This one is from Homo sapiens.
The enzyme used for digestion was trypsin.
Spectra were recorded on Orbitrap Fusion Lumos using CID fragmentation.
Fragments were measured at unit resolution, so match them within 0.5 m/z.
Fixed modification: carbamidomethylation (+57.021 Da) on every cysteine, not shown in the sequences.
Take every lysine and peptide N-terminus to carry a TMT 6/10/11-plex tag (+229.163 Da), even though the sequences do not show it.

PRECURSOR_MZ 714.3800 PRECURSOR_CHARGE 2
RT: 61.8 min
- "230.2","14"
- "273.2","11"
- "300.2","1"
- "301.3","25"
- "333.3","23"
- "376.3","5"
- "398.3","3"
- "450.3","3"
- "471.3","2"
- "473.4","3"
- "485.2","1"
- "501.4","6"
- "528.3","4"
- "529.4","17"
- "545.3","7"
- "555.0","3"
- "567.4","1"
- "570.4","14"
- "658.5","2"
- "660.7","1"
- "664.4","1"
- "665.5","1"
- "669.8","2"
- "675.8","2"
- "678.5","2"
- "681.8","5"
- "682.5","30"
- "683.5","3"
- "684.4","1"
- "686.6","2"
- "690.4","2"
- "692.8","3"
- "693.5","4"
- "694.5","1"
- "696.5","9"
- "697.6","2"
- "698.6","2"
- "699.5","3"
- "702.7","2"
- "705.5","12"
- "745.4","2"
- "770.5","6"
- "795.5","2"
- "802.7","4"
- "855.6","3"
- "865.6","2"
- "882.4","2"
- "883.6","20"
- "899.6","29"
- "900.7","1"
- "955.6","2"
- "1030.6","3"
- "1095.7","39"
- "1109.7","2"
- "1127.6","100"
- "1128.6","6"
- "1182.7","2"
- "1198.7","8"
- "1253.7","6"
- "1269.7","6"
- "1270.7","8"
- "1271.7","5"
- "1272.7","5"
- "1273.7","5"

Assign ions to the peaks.
273.2 (a1+); 301.3 (b1+); 333.3 (y3+); 398.3 (b2+); 450.3 (y9++); 501.4 (a3+); 528.3 (y5-NH3+); 529.4 (b3+); 545.3 (y5+); 658.5 (y6+); 705.5 (parent-H2O++); 770.5 (b6+); 855.6 (a7+); 865.6 (b7-H2O+); 883.6 (b7+); 899.6 (y9+); 900.7 (y9+ iso1); 1030.6 (y10+); 1095.7 (b9+); 1127.6 (y11+); 1128.6 (y11+ iso1); 1182.7 (b10+); 1253.7 (b11+)

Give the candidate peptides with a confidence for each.
APMPGSLPDSAR [almost certain, 99%]

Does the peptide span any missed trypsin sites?
No missed sites.

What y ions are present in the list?
y3, y5, y6, y9, y10 and y11.

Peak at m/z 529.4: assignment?
The signal at m/z 529.4 is annotated b3+: the first 3 residues (APM), charge 1+.

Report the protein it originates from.
KAT8 regulatory NSL complex subunit 1 (KANSL1, Q7Z3B3), residues 709 to 720.